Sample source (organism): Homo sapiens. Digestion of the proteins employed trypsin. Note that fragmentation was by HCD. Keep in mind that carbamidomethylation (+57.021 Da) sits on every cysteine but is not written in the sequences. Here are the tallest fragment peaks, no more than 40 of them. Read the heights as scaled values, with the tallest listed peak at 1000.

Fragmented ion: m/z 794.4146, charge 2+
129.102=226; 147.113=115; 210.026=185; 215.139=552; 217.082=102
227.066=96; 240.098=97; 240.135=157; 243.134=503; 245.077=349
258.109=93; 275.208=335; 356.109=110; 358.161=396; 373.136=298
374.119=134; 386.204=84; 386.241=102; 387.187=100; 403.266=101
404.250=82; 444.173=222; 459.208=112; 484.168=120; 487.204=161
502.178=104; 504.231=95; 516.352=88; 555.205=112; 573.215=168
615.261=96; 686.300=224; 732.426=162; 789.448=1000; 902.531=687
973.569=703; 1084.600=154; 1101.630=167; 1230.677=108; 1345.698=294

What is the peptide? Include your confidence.
IEDEQALGSQ[Deamidated]LQKK [95%]

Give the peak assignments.
147.113 y1 | 275.208 y2 | 403.266 y3 | 516.352 y4 | 732.426 y6 | 789.448 y7 | 902.531 y8 | 973.569 y9 | 1101.630 y10 | 1230.677 y11 | 1345.698 y12 | 243.134 b2 | 358.161 b3 | 487.204 b4 | 615.261 b5 | 686.300 b6 | 129.102 y1-H2O | 386.241 y3-NH3 | 1084.600 y10-NH3 | 215.139 a2 | 459.208 a4 | 217.082 internal SQ[Deamidated] | 227.066 internal ED-H2O | 240.098 internal EQ-H2O | 245.077 internal ED | 258.109 internal EQ | 356.109 internal EDE-H2O | 373.136 internal DEQ | 374.119 internal EDE | 387.187 internal LGSQ[Deamidated] | 444.173 internal DEQA | 502.178 internal EDEQ

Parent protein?
Myosin-7 (MYH7, P12883), residues 1094 to 1107.

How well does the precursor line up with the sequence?
Calculation gives m/z 794.4149, hence an error of -0.3 ppm.

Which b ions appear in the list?
b2, b3, b4, b5 and b6.